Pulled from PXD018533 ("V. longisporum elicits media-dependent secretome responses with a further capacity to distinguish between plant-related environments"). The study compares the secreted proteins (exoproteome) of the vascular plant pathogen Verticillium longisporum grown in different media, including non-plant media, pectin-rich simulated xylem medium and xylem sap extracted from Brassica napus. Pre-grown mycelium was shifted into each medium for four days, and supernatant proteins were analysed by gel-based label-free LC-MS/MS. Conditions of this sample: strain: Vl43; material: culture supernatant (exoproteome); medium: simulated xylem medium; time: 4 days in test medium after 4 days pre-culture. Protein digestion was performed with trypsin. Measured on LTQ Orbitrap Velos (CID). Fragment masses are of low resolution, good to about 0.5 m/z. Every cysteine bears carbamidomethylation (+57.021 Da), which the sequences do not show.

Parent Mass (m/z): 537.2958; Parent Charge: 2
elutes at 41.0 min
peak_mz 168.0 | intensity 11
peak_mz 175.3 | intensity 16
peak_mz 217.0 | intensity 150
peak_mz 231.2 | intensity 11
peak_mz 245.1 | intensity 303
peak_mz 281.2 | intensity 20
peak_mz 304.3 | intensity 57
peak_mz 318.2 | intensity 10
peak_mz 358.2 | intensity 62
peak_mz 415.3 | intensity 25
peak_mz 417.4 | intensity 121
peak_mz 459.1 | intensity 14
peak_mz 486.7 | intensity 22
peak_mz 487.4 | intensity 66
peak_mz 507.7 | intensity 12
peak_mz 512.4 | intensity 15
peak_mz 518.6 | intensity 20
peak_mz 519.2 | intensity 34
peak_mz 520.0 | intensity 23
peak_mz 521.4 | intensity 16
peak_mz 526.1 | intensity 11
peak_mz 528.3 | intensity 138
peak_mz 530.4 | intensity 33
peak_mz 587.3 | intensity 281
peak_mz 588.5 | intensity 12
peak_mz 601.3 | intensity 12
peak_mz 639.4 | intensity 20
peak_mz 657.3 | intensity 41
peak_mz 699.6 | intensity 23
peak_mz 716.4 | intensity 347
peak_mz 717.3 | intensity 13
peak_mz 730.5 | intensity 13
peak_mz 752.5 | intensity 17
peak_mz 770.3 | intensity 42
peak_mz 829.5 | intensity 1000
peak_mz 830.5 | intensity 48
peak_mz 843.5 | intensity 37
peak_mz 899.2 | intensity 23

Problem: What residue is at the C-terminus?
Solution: Arginine, i.e. R.

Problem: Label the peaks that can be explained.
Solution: 217.0 a2 | 245.1 b2 | 304.3 y2 | 358.2 b3 | 415.3 y7^2 | 417.4 y3 | 487.4 b4 | 528.3 precursor-H2O^2 | 530.4 y4 | 587.3 y5 | 588.5 y5 iso1 | 639.4 b6-H2O | 657.3 b6 | 716.4 y6 | 717.3 y6 iso1 | 752.5 b7-H2O | 770.3 b7 | 829.5 y7 | 830.5 y7 iso1

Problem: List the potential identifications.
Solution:
#1 TE(me)LEGLIER [very likely, 90%]